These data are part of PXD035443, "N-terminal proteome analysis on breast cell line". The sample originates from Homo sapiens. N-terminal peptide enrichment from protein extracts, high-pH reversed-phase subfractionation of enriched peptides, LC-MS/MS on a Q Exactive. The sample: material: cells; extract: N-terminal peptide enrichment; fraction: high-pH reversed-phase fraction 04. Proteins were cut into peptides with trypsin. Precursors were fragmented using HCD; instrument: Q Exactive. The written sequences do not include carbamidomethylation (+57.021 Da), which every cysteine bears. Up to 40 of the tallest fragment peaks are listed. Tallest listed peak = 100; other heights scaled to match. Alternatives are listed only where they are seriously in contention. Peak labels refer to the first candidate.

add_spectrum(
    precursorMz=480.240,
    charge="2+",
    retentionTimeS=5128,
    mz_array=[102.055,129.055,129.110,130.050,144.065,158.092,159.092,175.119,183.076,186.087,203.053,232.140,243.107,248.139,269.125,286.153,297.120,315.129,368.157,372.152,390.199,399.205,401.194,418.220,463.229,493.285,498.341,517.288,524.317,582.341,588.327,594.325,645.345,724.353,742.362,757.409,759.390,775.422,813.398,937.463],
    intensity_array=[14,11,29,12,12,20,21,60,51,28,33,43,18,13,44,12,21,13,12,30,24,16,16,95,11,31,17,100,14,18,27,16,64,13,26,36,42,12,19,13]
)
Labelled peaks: y1+ = 175.119 | y2+ = 232.140 | y3+ = 418.220 | y4+ = 517.288 | y5+ = 588.327 | y6+ = 645.345 | y7+ = 759.390 | b1+ = 130.050 | b3+ = 315.129 | b4+ = 372.152 | y1-NH3+ = 158.092 | y3-NH3+ = 401.194 | y5-NH3++ = 286.153 | y7-NH3+ = 742.362 | y8-NH3+ = 813.398 | b2-H2O+ = 183.076 | b3-H2O+ = 297.120 | a1+ = 102.055 | internal-AN = 186.087 | internal-ANG = 243.107 | W immonium = 159.092
Match: (+42.01)-SANGAVWGR
Posterior probability: 99%
PTMs: acetylation on the N-terminus; Theoretical neutral mass: 958.4621 Da; Measured neutral mass: 958.465 Da; Residues the ladder does not order: none